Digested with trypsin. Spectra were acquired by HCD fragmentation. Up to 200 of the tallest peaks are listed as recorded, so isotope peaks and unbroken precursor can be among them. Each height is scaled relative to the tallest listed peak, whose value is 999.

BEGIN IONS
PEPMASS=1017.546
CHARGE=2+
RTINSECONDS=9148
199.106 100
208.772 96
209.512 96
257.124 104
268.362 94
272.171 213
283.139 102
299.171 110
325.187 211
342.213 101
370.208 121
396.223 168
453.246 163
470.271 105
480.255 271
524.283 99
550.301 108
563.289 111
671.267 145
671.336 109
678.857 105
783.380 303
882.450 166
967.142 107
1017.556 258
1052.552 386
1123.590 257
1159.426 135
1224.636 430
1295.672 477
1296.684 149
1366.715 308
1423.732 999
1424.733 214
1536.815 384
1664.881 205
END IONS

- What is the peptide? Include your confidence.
  AGIGAGALGAATAGLVGYYQPR
Posterior probability: 0.99
Alternative assignments: n/a

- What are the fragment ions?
  y14 (1423.732), y12 (1295.672), y11 (1224.636), y9 (1052.552), y15 (1536.815), y13 (1366.715), y6 (783.380), b7-H2O (480.255), y10 (1123.590), y14 M+1 (1424.733), y2 (272.171), y17 (1664.881), y7 (882.450), y12 M+1 (1296.684), b5 (370.208), y4 (563.289), b4 (299.171), GAGA internal (257.124), a5 (342.213)

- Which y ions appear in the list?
  y2, y4, y6, y7, y9, y10, y11, y12, y13, y14, y15 and y17.